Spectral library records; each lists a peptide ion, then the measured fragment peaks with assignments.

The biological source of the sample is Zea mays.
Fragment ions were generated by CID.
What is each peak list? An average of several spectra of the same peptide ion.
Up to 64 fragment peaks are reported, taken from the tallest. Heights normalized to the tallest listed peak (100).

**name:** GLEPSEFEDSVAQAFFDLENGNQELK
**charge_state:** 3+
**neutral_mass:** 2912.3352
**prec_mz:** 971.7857
mass/charge;Abund [%];annotation
300.149;27.6;b3
613.274;48.3;b6
631.327;23.5;y5
653.807;22.8;y11^2+
680.295;23.0;
688.353;57.4;y6
695.302;35.4;
705.261;18.6;PSEFED internal
727.840;24.8;
730.820;42.3;
760.340;32.0;b7
802.394;93.8;y7
804.356;22.6;
889.378;25.8;b8
891.363;18.5;
931.434;100.0;y8
1044.520;32.5;y9
1091.449;24.4;b10
1142.514;20.6;y10-17
1159.542;52.2;y10
1161.500;22.3;
1190.508;26.1;b11
1261.539;18.0;b12
1306.617;27.7;y11
1307.595;41.9;y23^2+
Certainty: firm, 99%

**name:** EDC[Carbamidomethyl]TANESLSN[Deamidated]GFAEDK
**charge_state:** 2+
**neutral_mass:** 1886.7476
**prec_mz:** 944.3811
mass/charge;Abund [%];annotation
391.176;21.9;y3
405.101;18.7;b3
462.211;27.7;y4
506.150;20.4;b4
541.162;16.8;
559.173;31.1;b5-18
577.184;22.0;b5
666.299;21.9;y6
674.200;20.1;b6-17
691.226;22.1;b6
781.325;45.3;y7
802.253;24.8;b7-18
803.239;21.6;b7-17
820.266;37.2;b7
822.839;27.7;
868.356;100.0;y8
907.305;15.6;b8
935.366;27.8;parent-18^2+
935.865;40.7;parent-18^2+ M+1
946.400;31.1;
981.440;32.3;y9
1003.368;16.4;
1068.473;49.8;y10
1197.514;21.3;y11
1311.559;22.4;y12
Certainty: firm, 99%

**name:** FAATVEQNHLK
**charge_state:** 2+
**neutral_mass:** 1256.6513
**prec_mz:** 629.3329
mass/charge;Abund [%];annotation
191.113;6.4;a2
219.108;19.2;b2
254.145;3.4;
260.191;4.6;y2
290.145;15.0;b3
325.180;4.4;
346.169;3.4;
363.196;3.3;a4
373.180;17.2;b4-18
391.191;14.6;b4
397.249;11.1;y3
401.207;5.0;
434.229;7.3;y7^2+
444.252;4.4;
462.263;4.8;a5
472.246;11.4;b5-18
475.748;4.5;y8-18^2+
481.207;3.7;
484.753;16.6;y8^2+
490.256;5.2;b5
494.263;4.9;y4-17
509.202;6.8;EQNH internal
511.284;22.9;y4
511.767;6.5;
520.272;29.3;y9^2+
546.784;9.0;y10-18^2+
555.790;21.0;y10^2+
580.273;4.6;
601.287;3.3;b6-18
608.269;7.0;
619.299;4.3;b6
620.317;13.0;parent-18^2+
622.285;8.5;
622.321;10.0;y5-17
639.347;33.7;y5
681.320;4.7;
693.358;3.4;
709.317;8.5;
721.352;8.3;
733.350;4.6;
750.379;15.6;y6-18
751.367;14.3;y6-17
768.388;100.0;y6
780.351;10.1;
822.399;9.0;
849.444;4.4;y7-18
850.430;9.7;y7-17
851.393;4.8;
867.455;77.1;y7
893.434;11.9;
950.491;7.1;y8-18
951.481;10.3;y8-17
964.469;3.1;
968.502;71.1;y8
998.458;5.5;b9
1021.529;10.1;y9-18
1022.519;10.9;y9-17
1039.538;68.9;y9
1110.574;18.8;y10
Certainty: firm, 99%

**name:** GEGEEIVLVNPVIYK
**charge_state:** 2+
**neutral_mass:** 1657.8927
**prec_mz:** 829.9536
mass/charge;Abund [%];annotation
355.121;5.7;b4-18
373.134;18.6;b4
401.193;4.0;
423.254;7.9;y3
431.225;12.6;
468.242;10.9;
484.169;15.6;b5-18
486.283;45.5;
529.196;8.7;
529.260;7.9;
560.241;11.3;
561.233;5.4;
587.258;48.6;a6
599.365;24.5;
601.232;8.4;
604.246;5.9;
615.250;38.6;b6
619.369;39.2;y5
676.274;4.9;
686.324;12.6;a7
687.330;18.7;
696.316;8.7;b7-18
714.317;83.8;b7
719.273;17.3;
728.336;15.7;
728.412;34.8;y13-17^2+
730.848;19.6;
733.288;6.9;
733.415;74.9;y6
800.411;5.1;
809.389;4.7;b8-18
818.344;23.1;
820.935;10.5;parent-18^2+
821.420;14.1;parent-17^2+
827.403;40.1;b8
831.853;57.7;
832.477;65.5;y7
841.489;39.5;
843.445;7.8;
926.469;26.9;b9
941.562;10.4;
945.564;100.0;y8
1044.628;75.1;y9
1061.468;7.4;
1074.427;8.5;
1100.589;34.5;
1102.587;11.5;
1157.721;18.5;y10
1172.620;11.8;
1286.761;8.1;y11
Certainty: firm, 99%

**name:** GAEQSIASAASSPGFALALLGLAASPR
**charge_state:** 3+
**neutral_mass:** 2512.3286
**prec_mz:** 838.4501
mass/charge;Abund [%];annotation
359.198;15.2;y3
430.235;13.1;y4
473.190;10.5;b5
568.265;6.6;b6-18
570.266;10.4;
570.317;11.0;
586.275;16.6;b6
614.352;21.2;y6
657.307;15.9;b7
671.373;100.0;y7
690.905;14.6;
727.925;14.3;
771.456;18.6;
783.468;4.3;
784.455;37.0;y8
797.365;12.5;b9-18
808.889;12.2;
815.380;11.8;b9
842.495;15.1;
886.411;9.0;b10
897.539;20.6;y9
955.578;6.3;
968.570;15.5;y10
975.539;6.1;
1060.475;7.4;b12
Certainty: firm, 99%